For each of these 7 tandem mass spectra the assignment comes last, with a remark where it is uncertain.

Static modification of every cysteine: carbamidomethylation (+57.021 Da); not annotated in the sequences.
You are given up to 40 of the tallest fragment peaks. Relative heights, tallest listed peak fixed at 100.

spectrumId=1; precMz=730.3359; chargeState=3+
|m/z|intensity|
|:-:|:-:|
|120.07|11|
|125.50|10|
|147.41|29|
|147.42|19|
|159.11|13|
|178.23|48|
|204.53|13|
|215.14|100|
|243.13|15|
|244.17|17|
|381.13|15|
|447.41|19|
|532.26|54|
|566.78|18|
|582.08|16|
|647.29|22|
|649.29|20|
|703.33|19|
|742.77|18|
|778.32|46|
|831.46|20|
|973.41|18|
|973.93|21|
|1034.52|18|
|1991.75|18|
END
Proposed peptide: EIAGLEHGGM(+15.99)AGSALMDHYGR as its M+1 isotope - probable, 85%
Matched intensity: 42%
Taxon: Trichoplusia ni
Peaks accounted for: 215.14 a2 | 243.13 b2 | 532.26 y4 | 647.29 y5 | 649.29 b14(2+) | 778.32 y6

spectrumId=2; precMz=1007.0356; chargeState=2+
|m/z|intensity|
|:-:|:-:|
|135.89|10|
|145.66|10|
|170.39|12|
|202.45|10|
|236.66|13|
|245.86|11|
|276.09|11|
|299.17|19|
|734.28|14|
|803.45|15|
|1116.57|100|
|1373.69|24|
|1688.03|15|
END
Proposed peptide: VQALEVGTVPSEPVLFN(+0.98)GR - uncertain, 50%
Peaks accounted for: 299.17 b3 | 803.45 y7 | 1116.57 y10 | 1373.69 y13

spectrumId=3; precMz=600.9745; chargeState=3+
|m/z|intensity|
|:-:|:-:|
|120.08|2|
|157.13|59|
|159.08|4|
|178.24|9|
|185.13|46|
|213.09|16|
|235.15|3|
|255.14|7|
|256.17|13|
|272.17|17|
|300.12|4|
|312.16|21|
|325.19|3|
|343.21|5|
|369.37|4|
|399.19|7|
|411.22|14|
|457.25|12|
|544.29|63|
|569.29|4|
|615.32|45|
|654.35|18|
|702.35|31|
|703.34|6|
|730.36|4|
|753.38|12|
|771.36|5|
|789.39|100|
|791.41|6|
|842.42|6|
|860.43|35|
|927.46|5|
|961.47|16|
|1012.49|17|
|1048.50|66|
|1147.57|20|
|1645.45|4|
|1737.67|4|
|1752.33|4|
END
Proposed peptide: ALASPDVVSTASSASNAPR - secure, 99%
Mass error: +0.2 ppm
Matched intensity: 88%
Taxon: Trichoplusia ni
Peaks accounted for: 157.13 a2 | 159.08 int. AS | 185.13 b2 | 213.09 int. PD | 255.14 y2-NH3 | 256.17 b3 | 272.17 y2 | 300.12 int. SPD | 312.16 int. PDV | 325.19 b4-H2O | 343.21 y3 | 399.19 int. SPDV | 411.22 int. PDVV | 457.25 y4 | 544.29 y5 | 615.32 y6 | 654.35 b7 | 702.35 y7 | 789.39 y8 | 842.42 y9-H2O | 860.43 y9 | 961.47 y10 | 1048.50 y11 | 1147.57 y12

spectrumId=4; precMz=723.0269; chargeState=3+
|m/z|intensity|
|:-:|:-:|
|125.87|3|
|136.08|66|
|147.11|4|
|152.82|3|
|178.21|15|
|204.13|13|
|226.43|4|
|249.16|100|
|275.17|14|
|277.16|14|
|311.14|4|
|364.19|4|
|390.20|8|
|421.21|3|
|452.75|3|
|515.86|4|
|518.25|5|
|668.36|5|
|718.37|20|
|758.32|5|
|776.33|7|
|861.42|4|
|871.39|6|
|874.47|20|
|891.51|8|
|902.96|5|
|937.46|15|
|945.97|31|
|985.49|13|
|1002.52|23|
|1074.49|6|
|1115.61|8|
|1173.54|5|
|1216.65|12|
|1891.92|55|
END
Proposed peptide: YISN(+0.98)SFTHTIQGVTVQDAGK - probable, 90%
Mass error: -0.2 ppm
Matched intensity: 73%
Peaks accounted for: 136.08 immonium Y | 147.11 y1 | 204.13 y2 | 249.16 a2 | 275.17 y3 | 277.16 b2 | 364.19 b3 | 390.20 y4 | 518.25 y5 | 668.36 y13-H2O(2+) | 718.37 y7 | 874.47 y9 | 937.46 y18-NH3(2+) | 945.97 y18(2+) | 985.49 y10-NH3 | 1002.52 y10 | 1115.61 y11 | 1216.65 y12

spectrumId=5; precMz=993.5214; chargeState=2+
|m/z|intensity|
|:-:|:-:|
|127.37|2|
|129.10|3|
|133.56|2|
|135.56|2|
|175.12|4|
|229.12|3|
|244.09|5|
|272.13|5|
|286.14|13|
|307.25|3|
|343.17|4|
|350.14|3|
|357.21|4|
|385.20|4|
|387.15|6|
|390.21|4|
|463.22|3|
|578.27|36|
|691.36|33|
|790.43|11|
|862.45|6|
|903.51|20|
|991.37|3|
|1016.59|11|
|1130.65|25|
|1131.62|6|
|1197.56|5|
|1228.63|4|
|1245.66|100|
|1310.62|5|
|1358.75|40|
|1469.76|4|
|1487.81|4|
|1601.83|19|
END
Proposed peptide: IDGVDQLNN(+0.98)ILVIGMTNR - uncertain, 60%; IDGVDQLN(+0.98)NILVIGMTNR - uncertain, 40%
Peaks accounted for (best match): 175.12 y1 | 229.12 b2 | 244.09 int. DQ | 272.13 int. DGV | 286.14 b3 | 357.21 a4 | 385.20 b4 | 387.15 int. DGVD | 390.21 y3 | 578.27 y5 | 691.36 y6 | 790.43 y7 | 903.51 y8 | 1016.59 y9 | 1131.62 y10 | 1228.63 y11-NH3 | 1245.66 y11 | 1358.75 y12 | 1601.83 y14

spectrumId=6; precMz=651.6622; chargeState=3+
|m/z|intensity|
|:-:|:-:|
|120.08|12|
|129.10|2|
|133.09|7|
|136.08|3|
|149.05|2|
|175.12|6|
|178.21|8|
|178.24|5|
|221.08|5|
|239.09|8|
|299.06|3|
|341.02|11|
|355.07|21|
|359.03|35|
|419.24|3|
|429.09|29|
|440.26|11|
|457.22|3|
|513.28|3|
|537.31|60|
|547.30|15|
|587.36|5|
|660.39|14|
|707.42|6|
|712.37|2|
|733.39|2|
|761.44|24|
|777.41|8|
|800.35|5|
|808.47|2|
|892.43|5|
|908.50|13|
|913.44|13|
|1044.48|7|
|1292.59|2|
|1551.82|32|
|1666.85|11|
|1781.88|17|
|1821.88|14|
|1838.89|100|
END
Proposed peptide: IGDDLRQDMFTLQMLR as its M+1 isotope - secure, 99%
Matched intensity: 54%
Peaks accounted for: 120.08 immonium F | 175.12 y1 | 419.24 y3 | 457.22 b8(2+) | 513.28 int. DLRQ | 547.30 y4 | 660.39 y5 | 761.44 y6 | 908.50 y7 | 913.44 b8 | 1044.48 b9 | 1292.59 b11 | 1551.82 y12 | 1666.85 y13 | 1781.88 y14 | 1821.88 y15-NH3 | 1838.89 y15

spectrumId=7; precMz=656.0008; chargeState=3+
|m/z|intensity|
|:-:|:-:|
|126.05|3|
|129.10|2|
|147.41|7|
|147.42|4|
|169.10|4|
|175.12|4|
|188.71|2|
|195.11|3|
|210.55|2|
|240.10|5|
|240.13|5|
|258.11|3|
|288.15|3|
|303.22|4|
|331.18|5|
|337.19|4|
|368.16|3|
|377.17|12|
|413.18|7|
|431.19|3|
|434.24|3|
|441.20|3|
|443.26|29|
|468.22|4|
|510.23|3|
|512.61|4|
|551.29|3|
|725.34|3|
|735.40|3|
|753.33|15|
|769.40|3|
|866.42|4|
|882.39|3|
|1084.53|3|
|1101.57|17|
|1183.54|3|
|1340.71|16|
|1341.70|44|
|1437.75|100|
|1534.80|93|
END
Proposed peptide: GGSTGAPPPAAPAMIEQEKR as its M+1 isotope - probable, 90%
Matched intensity: 63%
Taxon: Trichoplusia ni
Peaks accounted for: 169.10 int. AP | 175.12 y1 | 195.11 int. PP | 240.10 int. EQ-H2O | 240.13 int. PAA | 258.11 int. EQ | 303.22 y2 | 337.19 int. PPAA | 413.18 b6-H2O | 431.19 b6 | 434.24 int. PPPAA | 510.23 b7-H2O | 551.29 y9(2+) | 1084.53 y9-NH3 | 1101.57 y9 | 1340.71 y12 | 1437.75 y13 | 1534.80 y14

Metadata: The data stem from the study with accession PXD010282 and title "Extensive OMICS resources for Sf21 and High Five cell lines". Organisms in this study: Spodoptera frugiperda and Trichoplusia ni. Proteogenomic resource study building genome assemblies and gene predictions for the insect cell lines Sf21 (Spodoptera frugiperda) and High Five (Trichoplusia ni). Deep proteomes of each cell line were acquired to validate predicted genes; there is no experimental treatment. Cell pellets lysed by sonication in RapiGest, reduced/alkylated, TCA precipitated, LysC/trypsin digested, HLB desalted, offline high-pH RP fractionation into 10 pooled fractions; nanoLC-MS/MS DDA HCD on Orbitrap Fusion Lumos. The peptides result from digestion with trypsin. These are deconvoluted peaks, so an ion of higher charge, the precursor included, can appear at its 1+ m/z.